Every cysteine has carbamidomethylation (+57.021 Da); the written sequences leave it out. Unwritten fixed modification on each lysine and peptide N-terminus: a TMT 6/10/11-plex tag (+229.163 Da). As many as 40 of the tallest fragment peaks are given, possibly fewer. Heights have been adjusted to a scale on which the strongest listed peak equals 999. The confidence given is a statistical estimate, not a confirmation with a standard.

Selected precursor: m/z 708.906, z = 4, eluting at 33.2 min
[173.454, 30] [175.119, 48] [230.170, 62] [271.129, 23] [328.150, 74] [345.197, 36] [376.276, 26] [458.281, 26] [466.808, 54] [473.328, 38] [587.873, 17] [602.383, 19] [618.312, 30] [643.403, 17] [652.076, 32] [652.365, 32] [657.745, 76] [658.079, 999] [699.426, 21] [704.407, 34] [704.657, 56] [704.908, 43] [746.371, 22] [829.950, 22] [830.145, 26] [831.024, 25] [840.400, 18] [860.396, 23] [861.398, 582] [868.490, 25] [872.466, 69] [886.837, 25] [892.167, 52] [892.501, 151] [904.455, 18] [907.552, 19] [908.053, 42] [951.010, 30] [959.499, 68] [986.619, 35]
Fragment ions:
* 175.119 = y1 +R
* 466.808 = y6(2+)
* 587.873 = y8(2+) +LE
* 831.024 = y10(2+) +KE
* 986.619 = y13(2+) +PTI
* 658.079 = y13(3+)
* 830.145 = y17(3+)
* 345.197 = b1 +D
* 458.281 = b2 +L
* 618.312 = b3 +C
* 746.371 = b4 +Q
* 861.398 = b5 +D
* 829.950 = b10(2+)
* 951.010 = b12(2+) +LE
* 886.837 = b17(3+)
* 602.383 = y3-NH3
* 704.407 = precursor-H2O(4+)
* 704.657 = precursor-NH3(4+)
* 230.170 = tag ion
* 704.908 = precursor-NH3(4+)+i
Leading candidate: DLCQDPTIKELESIISKR, almost certain
Theoretical neutral mass: 2831.6035 Da; Intensity explained: 72%; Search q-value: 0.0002; Protein: ADP-ribosyl cyclase/cyclic ADP-ribose hydrolase 1 (CD38, P28907); Species: Homo sapiens; Measured neutral mass: 2831.595 Da

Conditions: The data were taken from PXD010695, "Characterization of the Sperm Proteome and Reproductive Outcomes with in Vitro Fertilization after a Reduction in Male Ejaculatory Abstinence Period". Organism(s): Homo sapiens. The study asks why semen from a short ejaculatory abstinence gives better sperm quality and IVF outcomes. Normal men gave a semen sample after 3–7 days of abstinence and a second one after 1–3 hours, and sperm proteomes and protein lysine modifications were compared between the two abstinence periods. Recorded for this sample: material: sperm from semen; clinical group: normal. Proteolysis was carried out with trypsin. Setup: Orbitrap Fusion, HCD.